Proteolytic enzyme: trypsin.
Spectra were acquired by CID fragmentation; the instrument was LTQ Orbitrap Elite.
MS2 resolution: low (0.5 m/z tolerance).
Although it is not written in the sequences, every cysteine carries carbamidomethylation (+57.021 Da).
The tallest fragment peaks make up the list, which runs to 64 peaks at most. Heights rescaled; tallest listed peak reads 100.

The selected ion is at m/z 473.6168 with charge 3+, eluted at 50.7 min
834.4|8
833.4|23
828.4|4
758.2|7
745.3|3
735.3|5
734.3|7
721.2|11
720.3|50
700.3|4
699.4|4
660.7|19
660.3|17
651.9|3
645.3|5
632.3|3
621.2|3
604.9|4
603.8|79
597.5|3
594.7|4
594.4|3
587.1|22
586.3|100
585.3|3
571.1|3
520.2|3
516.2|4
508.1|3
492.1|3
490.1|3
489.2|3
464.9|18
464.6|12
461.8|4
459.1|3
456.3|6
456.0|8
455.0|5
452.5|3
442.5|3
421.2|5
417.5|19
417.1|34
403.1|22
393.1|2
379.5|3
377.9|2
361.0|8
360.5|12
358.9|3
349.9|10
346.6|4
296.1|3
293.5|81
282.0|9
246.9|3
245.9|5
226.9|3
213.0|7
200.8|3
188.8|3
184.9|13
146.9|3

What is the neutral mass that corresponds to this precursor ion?
1417.829 Da; that is (m/z − 1.00728) times 3.

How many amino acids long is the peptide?
A total of 13 residues.

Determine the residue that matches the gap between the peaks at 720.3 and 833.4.
Observed 113.1, residue mass 113.1, matched to leucine or isoleucine (L/I).

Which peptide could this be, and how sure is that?
VLAHVAEIPQLTK, probability 0.99

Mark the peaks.
586.3 y5 | 293.5 y5++ | 603.8 y11++ | 720.3 b7 | 417.1 b8++ | 833.4 b8 | 403.1 y11+++ or b4-H2O | 587.1 y5 M+1 | 660.7 y12++ | 360.5 b7++ | 721.2 b7 M+1 | 349.9 y6++ | 834.4 b8 M+1 | 213.0 b2 | 421.2 b4 | 828.4 y7 | 699.4 y6 | 489.2 y4 | 296.1 b6++ | 146.9 y1 | 520.2 b5

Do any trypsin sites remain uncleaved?
Zero.

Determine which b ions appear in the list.
b2, b4, b5, b6, b7 and b8.

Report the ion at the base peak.
For m/z 586.3, the assignment is y5: the last 5 residues (PQLTK), charge 1+.